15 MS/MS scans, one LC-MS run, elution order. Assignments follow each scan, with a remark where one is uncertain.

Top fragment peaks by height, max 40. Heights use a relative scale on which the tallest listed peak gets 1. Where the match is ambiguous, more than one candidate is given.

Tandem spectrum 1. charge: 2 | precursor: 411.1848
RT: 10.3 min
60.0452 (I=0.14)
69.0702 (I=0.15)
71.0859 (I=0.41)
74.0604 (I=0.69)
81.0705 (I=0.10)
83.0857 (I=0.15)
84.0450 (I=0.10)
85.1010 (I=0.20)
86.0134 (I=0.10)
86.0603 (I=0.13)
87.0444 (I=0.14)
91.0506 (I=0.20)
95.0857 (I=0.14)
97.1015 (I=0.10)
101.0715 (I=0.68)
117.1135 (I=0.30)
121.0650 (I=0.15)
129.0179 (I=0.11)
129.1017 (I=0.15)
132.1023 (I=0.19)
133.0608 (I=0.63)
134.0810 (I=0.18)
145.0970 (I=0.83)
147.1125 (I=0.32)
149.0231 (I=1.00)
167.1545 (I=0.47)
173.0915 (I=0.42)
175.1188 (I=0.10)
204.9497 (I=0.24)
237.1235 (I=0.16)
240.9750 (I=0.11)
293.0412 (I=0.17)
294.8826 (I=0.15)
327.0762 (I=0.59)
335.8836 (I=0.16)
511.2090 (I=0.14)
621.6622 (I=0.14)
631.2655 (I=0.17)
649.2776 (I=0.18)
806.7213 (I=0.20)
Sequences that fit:
- TAEESER: 75%
Neutral mass: 820.355 Da
Fragment ions: 60.05 S immonium | 74.06 a1 | 84.05 E-H2O immonium | 145.10 a2 | 173.09 b2 | 175.12 y1 | 631.27 y5-H2O | 649.28 y5

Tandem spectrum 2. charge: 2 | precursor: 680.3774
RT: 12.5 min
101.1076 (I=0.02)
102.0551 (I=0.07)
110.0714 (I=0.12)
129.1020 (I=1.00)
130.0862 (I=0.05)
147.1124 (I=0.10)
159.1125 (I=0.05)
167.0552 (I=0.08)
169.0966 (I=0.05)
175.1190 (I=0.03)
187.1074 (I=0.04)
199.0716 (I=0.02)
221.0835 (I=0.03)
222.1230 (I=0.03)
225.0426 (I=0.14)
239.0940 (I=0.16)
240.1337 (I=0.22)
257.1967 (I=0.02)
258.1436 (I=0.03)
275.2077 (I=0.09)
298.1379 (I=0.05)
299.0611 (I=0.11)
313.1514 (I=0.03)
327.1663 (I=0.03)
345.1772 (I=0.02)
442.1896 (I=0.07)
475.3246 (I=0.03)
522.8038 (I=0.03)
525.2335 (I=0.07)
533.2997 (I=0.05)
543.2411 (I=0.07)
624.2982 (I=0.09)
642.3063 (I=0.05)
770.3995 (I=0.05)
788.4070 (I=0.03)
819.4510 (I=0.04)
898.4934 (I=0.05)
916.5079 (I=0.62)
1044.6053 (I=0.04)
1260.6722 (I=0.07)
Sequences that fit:
- VSEKPSQETVKK: 99%
Calculated monoisotopic mass: 1358.7405 Da; From protein: Dihydrolipoyllysine-residue succinyltransferase component of 2-oxoglutarate dehydrogenase complex, mitochondrial (A0A3Q0KJW2); Neutral mass: 1358.740 Da; Residues the ladder does not order: S6-E8, T9-V10
Fragment ions: 101.11 K immonium | 102.06 E immonium | 129.10 y1-H2O | 130.09 y1-NH3 | 147.11 y1 | 159.11 a2 | 169.10 b2-H2O | 187.11 b2 | 257.20 y2-H2O | 275.21 y2 | 298.14 b3-H2O | 313.15 internal PSQ | 327.17 internal SEK-H2O | 345.18 internal SEK | 442.19 internal PSQE | 475.32 y4 | 522.80 y9 2+ | 543.24 internal PSQET | 642.31 internal PSQETV | 819.45 y7 | 898.49 y8-H2O | 916.51 y8 | 1044.61 y9 | 1260.67 y11

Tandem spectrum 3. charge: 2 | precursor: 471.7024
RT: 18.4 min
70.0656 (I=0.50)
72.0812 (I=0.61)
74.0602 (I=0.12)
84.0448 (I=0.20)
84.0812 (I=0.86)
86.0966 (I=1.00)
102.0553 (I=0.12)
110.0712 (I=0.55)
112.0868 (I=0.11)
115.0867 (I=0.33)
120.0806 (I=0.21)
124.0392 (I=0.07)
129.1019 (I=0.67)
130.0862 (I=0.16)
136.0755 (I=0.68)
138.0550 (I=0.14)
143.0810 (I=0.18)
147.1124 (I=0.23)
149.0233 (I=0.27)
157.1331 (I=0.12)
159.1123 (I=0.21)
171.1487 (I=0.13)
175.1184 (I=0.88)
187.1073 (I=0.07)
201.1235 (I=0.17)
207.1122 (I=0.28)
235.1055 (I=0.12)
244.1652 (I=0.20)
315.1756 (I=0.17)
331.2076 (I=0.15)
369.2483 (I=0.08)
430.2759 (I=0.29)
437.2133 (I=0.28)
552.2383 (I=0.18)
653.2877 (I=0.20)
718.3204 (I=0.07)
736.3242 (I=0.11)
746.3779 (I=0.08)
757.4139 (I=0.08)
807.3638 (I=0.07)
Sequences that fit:
- AAM[+15.9949]TDFDR: 99%
Calculated monoisotopic mass: 941.3913 Da; From protein: Large ribosomal subunit protein eL14 (Q15ER7); Neutral mass: 941.390 Da; Residues the ladder does not order: F6-D7
Fragment ions: 74.06 T immonium | 112.09 R-NH3 immonium | 115.09 a2 | 120.08 F immonium | 143.08 b2 | 175.12 y1 | 437.21 y3 | 552.24 y4 | 653.29 y5 | 736.32 y6-CH4SO | 807.36 y7-CH4SO

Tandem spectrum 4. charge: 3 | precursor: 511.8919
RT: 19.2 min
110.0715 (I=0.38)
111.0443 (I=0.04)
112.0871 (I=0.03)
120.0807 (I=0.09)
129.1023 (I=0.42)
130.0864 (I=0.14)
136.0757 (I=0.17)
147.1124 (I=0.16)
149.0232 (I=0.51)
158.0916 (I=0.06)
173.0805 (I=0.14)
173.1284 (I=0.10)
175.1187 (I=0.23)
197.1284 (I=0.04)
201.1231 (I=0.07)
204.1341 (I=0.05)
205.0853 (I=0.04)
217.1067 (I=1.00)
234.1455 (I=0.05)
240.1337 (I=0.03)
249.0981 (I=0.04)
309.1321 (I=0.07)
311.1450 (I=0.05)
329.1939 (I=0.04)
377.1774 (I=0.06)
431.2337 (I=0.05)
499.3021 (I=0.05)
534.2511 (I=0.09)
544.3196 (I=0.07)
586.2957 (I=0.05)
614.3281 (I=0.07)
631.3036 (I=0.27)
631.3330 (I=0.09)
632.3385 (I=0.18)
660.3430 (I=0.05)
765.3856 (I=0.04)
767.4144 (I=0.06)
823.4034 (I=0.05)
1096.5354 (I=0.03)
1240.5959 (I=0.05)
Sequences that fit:
- NDGSAERPYYM[+15.9949]SK: 60%
Neutral mass: 1532.654 Da
Fragment ions: 112.09 R-NH3 immonium | 129.10 y1-H2O | 130.09 y1-NH3 | 136.08 Y immonium | 147.11 y1 | 234.15 y2 | 1096.54 y9-CH4SO | 1240.60 y11-CH4SO

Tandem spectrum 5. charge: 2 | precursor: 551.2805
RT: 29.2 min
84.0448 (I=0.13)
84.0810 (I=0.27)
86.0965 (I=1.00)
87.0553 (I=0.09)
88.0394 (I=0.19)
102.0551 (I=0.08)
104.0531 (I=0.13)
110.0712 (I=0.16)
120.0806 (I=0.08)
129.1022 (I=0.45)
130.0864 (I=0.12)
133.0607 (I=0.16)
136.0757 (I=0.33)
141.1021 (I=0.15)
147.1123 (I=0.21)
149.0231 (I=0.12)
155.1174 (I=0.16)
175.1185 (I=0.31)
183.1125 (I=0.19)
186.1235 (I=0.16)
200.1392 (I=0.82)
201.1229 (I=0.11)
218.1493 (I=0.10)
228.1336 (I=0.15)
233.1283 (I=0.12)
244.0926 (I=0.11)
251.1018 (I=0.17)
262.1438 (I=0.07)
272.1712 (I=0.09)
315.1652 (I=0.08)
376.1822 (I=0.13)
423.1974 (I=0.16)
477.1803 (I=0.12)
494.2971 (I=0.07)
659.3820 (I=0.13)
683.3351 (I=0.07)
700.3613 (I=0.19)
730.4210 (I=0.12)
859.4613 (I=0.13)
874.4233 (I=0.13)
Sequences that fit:
- NISSPNLNDK: 99%
Calculated monoisotopic mass: 1100.5462 Da; From protein: Rab GTPase domain-containing protein (A0A3Q0KDD7); Neutral mass: 1100.546 Da; Residues the ladder does not order: N1-I2, P5-L7, N8-D9
Fragment ions: 84.08 K-NH3 immonium | 86.10 L/I immonium | 87.06 a1 | 88.04 D immonium | 129.10 y1-H2O | 130.09 y1-NH3 | 147.11 y1 | 183.11 internal IS-H2O | 200.14 a2 | 201.12 internal IS | 228.13 b2 | 315.17 b3 | 376.18 y3 | 683.34 y6-NH3 | 700.36 y6 | 874.42 y8

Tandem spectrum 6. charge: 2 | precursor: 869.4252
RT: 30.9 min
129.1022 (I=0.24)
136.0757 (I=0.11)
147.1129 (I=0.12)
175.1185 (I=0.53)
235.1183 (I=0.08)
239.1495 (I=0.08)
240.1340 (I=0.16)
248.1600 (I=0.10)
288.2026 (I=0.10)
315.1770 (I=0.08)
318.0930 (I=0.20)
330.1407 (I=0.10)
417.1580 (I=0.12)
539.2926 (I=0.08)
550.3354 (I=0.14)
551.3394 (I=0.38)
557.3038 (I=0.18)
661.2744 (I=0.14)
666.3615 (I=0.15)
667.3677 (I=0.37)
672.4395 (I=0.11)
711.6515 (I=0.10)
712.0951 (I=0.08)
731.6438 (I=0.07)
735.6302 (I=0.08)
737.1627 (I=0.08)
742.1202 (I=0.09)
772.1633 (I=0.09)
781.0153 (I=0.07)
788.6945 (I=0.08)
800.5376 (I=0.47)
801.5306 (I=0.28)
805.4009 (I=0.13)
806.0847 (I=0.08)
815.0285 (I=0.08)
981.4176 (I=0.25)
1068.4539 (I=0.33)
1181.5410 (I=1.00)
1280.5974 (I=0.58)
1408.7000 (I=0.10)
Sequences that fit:
- SNQKVLSGC[+57.0215]GAC[+57.0215]VTTR: 90%
Calculated monoisotopic mass: 1736.8298 Da; Neutral mass: 1736.836 Da; Residues the ladder does not order: S1-Q3, G8-T15
Fragment ions: 175.12 y1 | 330.14 b3 | 539.29 b5-H2O | 557.30 b5 | 981.42 y9 | 1068.45 y10 | 1181.54 y11 | 1280.60 y12 | 1408.70 y13

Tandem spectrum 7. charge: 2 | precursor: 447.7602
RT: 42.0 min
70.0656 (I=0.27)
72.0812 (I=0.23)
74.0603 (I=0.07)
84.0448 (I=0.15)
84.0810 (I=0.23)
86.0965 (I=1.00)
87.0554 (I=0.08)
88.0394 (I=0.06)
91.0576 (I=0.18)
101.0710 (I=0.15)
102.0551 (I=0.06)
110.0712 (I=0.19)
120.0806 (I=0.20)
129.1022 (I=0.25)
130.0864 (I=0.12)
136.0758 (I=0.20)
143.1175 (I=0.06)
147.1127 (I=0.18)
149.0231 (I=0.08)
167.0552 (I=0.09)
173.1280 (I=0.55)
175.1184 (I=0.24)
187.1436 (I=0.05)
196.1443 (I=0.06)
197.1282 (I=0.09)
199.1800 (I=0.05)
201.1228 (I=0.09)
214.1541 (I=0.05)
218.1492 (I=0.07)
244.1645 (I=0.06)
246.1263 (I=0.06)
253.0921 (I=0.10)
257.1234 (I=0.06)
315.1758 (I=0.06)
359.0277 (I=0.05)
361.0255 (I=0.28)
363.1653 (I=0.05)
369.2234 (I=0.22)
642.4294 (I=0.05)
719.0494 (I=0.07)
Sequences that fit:
- DHLLQLR: 40%
- SLQYALAK selected as M+1: 5%
More than one peptide fits the precursor and some of the fragments.
Neutral mass: 893.506 Da
Fragment ions, taking the likeliest candidate: 84.04 Q-NH3 immonium | 86.10 L/I immonium | 88.04 a1 | 101.07 Q immonium | 110.07 H immonium | 175.12 y1 | 253.09 b2 | 642.43 y5

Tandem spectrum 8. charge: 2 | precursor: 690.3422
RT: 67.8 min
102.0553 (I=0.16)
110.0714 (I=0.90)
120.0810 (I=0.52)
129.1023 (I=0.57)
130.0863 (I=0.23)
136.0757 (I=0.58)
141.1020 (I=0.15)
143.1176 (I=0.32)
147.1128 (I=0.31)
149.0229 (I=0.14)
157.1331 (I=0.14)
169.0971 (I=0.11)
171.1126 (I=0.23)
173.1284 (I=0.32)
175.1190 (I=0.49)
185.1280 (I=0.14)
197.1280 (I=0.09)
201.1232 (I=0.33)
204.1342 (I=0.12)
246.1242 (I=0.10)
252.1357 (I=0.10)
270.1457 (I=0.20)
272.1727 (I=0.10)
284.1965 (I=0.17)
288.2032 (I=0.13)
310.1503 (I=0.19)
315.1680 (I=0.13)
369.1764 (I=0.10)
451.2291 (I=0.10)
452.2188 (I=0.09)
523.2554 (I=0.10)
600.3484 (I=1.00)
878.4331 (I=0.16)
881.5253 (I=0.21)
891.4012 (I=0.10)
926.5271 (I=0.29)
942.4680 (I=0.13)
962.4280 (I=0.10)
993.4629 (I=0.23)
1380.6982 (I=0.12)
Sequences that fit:
- VSTVDYDPASVAR: 90%
Calculated monoisotopic mass: 1378.6729 Da; From protein: Multifunctional methyltransferase subunit TRM112-like protein (G4VGT9); Neutral mass: 1378.670 Da; Residues the ladder does not order: V1-V4, Y6-D7, P8-A12
Fragment ions: 136.08 Y immonium | 169.10 b2-H2O | 175.12 y1 | 270.15 b3-H2O | 600.35 y6 | 878.43 y8 | 993.46 y9

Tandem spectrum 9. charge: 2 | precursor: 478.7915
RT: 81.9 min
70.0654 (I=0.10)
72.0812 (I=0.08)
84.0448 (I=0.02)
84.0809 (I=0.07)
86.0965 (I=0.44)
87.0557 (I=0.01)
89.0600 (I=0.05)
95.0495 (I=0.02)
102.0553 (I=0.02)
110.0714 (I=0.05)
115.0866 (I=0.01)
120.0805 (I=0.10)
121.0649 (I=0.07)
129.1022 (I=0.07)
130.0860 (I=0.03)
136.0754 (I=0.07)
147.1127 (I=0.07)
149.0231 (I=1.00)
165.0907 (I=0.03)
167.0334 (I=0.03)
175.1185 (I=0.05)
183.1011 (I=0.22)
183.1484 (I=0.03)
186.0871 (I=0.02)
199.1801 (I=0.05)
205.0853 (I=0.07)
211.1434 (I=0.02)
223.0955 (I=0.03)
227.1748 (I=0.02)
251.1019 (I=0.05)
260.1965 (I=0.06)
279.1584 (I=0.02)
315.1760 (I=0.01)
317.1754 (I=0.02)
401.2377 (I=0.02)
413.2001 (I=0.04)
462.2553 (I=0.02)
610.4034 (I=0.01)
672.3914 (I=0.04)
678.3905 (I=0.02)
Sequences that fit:
- ANEILGVLK: 90%
Calculated monoisotopic mass: 955.5702 Da; From protein: Putative glycosyltransferase 14 family member (A0A3Q0KQF4); Neutral mass: 955.568 Da; Residues the ladder does not order: A1-N2, E3-V7
Fragment ions: 72.08 V immonium | 84.04 E-H2O immonium | 84.08 K-NH3 immonium | 86.10 L/I immonium | 87.06 N immonium | 102.06 E immonium | 129.10 y1-H2O | 130.09 y1-NH3 | 147.11 y1 | 186.09 b2 | 260.20 y2

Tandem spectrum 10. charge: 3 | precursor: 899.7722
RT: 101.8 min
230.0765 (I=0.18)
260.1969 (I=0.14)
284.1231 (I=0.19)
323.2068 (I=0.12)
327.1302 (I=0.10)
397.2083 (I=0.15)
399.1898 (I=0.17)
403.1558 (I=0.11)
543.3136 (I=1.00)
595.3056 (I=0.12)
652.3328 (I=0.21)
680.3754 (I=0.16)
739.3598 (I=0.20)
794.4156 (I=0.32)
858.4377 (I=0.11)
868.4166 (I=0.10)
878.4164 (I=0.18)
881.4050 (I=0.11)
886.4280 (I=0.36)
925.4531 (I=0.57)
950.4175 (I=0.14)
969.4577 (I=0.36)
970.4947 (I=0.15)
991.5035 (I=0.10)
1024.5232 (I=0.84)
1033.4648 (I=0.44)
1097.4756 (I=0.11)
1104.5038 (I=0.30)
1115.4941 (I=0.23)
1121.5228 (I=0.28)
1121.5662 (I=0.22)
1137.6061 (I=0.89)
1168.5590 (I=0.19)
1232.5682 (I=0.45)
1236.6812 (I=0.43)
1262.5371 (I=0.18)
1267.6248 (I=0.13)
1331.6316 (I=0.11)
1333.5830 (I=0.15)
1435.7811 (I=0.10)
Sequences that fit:
- NDPPKEAESFM[+15.9949]AQVIVMNHPGEIK: 99%
Calculated monoisotopic mass: 2696.2938 Da; From protein: Elongation factor 1-alpha (G4VAD2); Neutral mass: 2696.295 Da; Residues the ladder does not order: N1-D2, P4-E8, S9-F10, P20-E22, I23-K24
Fragment ions: 230.08 b2 | 260.20 y2 | 284.12 internal PGE | 323.21 internal PPK | 327.13 b3 | 397.21 internal PGEI | 543.31 y5 | 652.33 internal PPKEAE | 680.38 y6 | 794.42 y7 | 878.42 b16-NH3 2+ | 881.41 b8 | 925.45 y8 | 950.42 b9-H2O | 1024.52 y9 | 1097.48 b10-H2O | 1115.49 b10 | 1137.61 y10 | 1236.68 y11 | 1262.54 b11 | 1333.58 b12 | 1435.78 y13

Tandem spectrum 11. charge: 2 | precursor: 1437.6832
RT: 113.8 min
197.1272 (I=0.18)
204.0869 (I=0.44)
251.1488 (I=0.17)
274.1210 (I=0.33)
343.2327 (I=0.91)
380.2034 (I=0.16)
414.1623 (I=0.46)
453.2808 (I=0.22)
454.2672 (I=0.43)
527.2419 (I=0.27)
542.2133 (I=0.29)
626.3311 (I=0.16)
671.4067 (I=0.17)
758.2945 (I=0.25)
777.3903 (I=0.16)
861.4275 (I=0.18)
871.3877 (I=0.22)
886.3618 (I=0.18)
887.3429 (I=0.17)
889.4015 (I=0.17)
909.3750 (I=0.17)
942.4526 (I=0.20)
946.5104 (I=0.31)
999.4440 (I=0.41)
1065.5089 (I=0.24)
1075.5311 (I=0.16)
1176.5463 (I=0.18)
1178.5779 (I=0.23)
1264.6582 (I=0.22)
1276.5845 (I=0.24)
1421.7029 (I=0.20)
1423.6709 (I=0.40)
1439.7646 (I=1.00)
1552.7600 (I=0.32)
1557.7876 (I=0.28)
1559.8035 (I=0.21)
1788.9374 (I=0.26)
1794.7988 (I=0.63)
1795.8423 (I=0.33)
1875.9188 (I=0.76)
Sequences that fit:
- LPSDNQTDQPLLEC[+57.0215]STESSTSLQPVK: 90%
Calculated monoisotopic mass: 2873.3600 Da; From protein: ANK_REP_REGION domain-containing protein (A0A3Q0KJ74); Neutral mass: 2873.352 Da; Residues the ladder does not order: L1-N5, Q6-D8, P10-E13, C14-E17, S18-T20, S21-Q23, P24-K26
Fragment ions: 343.23 y3 | 414.16 internal PSDN | 453.28 y4-H2O | 454.27 y4-NH3 | 527.24 b5 | 671.41 y6 | 871.39 b8 | 946.51 y9 | 999.44 b9 | 1423.67 y13 | 1875.92 y17

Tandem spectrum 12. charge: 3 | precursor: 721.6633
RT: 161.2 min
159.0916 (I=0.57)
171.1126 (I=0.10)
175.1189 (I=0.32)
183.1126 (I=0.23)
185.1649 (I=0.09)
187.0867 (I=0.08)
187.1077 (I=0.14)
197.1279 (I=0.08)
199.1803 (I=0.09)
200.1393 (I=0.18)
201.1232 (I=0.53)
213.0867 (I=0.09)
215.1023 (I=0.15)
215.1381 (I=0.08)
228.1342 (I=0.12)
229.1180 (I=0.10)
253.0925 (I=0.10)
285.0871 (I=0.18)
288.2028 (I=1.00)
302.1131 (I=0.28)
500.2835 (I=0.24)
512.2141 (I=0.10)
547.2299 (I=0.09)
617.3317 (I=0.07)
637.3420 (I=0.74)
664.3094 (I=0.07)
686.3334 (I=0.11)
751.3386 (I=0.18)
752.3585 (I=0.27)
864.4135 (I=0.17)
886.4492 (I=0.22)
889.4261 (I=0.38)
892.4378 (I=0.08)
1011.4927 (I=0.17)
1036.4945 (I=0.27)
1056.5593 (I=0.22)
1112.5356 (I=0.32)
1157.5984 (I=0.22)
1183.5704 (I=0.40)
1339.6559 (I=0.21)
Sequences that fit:
- EVWDMYGVFFHDHPDLR: 99%
Calculated monoisotopic mass: 2161.9680 Da; From protein: NADH dehydrogenase [ubiquinone] iron-sulfur protein 3, mitochondrial (A0A3Q0KJ51); Neutral mass: 2161.968 Da; Residues the ladder does not order: E1-V2, W3-Y6, G7-V8, H11-D12, P14-D15
Fragment ions: 159.09 W immonium | 175.12 y1 | 201.12 a2 | 213.09 internal PD | 229.12 b2 | 253.09 internal HD | 288.20 y2 | 302.11 internal WD | 500.28 y4 | 512.21 b4-H2O | 547.23 internal FFHD | 637.34 y5 | 889.43 y7 | 1036.49 y8 | 1183.57 y9 | 1339.66 y11

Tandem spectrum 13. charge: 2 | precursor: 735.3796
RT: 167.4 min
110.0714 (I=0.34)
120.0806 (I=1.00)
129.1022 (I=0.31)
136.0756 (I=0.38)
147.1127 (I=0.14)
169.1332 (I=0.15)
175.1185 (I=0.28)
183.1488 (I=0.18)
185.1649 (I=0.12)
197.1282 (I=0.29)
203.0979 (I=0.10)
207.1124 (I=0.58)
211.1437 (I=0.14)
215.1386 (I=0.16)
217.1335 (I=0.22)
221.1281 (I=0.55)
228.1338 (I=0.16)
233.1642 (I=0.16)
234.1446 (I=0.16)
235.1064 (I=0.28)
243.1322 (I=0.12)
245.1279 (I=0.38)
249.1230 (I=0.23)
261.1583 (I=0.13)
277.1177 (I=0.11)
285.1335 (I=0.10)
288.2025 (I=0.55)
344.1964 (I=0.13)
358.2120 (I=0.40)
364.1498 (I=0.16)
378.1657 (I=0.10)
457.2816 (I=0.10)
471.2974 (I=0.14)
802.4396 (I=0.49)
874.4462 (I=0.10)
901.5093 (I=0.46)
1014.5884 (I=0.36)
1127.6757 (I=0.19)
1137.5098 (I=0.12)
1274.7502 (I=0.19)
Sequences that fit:
- TFELLNEFIESK: 90%
Calculated monoisotopic mass: 1468.7450 Da; From protein: Glucose-6-phosphate 1-dehydrogenase (A0A5K4F9P4); Neutral mass: 1468.745 Da; Residues the ladder does not order: T1-F2, L4-E10
Fragment ions: 120.08 F immonium | 129.10 y1-H2O | 147.11 y1 | 221.13 a2 | 234.14 y2 | 249.12 b2 | 378.17 b3

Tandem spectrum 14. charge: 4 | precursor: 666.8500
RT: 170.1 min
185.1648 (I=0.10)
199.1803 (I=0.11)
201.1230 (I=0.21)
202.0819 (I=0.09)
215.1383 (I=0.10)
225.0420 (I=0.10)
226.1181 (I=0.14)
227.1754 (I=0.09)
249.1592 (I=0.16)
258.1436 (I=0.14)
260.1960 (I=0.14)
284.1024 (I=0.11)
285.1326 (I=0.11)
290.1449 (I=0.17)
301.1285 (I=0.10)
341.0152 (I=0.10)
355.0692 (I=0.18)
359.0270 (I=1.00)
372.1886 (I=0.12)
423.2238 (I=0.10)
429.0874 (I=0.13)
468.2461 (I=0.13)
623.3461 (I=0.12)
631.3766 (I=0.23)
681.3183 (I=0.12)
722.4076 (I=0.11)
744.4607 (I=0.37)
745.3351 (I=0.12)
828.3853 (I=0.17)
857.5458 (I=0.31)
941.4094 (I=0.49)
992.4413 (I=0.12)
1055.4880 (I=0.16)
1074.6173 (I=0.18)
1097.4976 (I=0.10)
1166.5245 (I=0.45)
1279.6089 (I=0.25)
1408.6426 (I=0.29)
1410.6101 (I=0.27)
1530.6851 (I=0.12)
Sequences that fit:
- KFYHSYDPQLEWNVLLNSGILK: 90%
Calculated monoisotopic mass: 2663.3748 Da; From protein: COX6C domain-containing protein (G4LX46); Neutral mass: 2663.371 Da; Residues the ladder does not order: K1-D7, P8-Q9, W12-V14, N17-I20, L21-K22
Fragment ions: 258.14 internal SGI | 260.20 y2 | 372.19 internal LNSG | 468.25 internal PQLE | 631.38 y6 | 744.46 y7 | 857.55 y8 | 941.41 b7 | 1166.52 b9 | 1279.61 b10 | 1408.64 b11

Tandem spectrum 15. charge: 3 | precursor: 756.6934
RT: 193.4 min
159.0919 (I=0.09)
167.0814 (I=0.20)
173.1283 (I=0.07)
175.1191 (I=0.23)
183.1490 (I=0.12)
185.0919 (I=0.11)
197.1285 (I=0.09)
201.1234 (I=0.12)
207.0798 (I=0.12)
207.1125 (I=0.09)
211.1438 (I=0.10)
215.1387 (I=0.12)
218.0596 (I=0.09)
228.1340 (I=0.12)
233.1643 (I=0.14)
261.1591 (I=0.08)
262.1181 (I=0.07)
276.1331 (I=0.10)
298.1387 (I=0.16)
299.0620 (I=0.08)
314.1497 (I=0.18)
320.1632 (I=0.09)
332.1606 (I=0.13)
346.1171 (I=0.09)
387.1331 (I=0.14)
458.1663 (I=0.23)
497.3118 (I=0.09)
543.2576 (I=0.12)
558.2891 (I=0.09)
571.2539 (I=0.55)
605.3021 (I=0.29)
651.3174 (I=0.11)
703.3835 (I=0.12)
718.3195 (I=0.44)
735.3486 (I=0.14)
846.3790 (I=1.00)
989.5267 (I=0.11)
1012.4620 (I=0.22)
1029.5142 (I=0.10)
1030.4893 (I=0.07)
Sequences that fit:
- VFSLDSPMSFQYYFNPVAR: 60%
Neutral mass: 2267.058 Da
Fragment ions: 175.12 y1 | 703.38 y6 | 1029.51 y8

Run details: Organism of origin: Schistosoma mansoni. Protein cleavage by trypsin.